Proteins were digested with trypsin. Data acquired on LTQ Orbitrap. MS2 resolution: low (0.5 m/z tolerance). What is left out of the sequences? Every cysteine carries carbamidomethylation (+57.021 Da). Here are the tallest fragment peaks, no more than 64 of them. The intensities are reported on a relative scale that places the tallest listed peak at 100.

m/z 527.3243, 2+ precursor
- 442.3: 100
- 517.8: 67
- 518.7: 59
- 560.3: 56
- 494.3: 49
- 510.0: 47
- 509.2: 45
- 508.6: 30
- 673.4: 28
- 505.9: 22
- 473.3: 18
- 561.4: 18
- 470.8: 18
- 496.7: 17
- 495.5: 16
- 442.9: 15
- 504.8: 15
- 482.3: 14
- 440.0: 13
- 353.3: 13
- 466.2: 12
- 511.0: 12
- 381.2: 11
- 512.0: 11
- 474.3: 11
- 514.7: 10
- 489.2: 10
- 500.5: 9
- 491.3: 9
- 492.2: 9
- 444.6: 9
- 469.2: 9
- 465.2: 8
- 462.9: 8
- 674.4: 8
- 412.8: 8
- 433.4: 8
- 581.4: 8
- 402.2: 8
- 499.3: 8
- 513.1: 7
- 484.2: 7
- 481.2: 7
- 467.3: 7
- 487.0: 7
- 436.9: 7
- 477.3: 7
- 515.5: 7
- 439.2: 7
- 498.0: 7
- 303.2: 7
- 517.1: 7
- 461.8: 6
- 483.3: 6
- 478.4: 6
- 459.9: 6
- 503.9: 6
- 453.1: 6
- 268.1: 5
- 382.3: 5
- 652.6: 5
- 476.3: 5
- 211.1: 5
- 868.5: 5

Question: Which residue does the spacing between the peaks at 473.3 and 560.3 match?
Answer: They sit 87.0 apart, and that matches serine (S) (residue mass 87.0).

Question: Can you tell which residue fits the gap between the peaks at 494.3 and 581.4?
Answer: The spacing comes out at 87.1. That corresponds to serine (S), residue mass 87.0.

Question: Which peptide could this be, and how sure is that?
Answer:
1. LGPLISAVQR (confident, 99%)

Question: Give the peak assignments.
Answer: 303.2: y2 | 402.2: y3 | 473.3: y4 | 560.3: y5 | 673.4: y6 | 442.3: y8 2+ | 470.8: y9 2+ | 268.1: b3 | 381.2: b4 | 494.3: b5 | 581.4: b6 | 476.3: b5-H2O | 353.3: a4 | 517.8: precursor-H2O 2+ | 495.5: b5 isotope | 561.4: y5 isotope | 674.4: y6 isotope

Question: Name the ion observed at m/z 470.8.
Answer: That peak, m/z 470.8, is y9 2+: the last 9 residues (GPLISAVQR), charge 2+.

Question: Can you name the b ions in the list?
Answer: b3, b4, b5 and b6.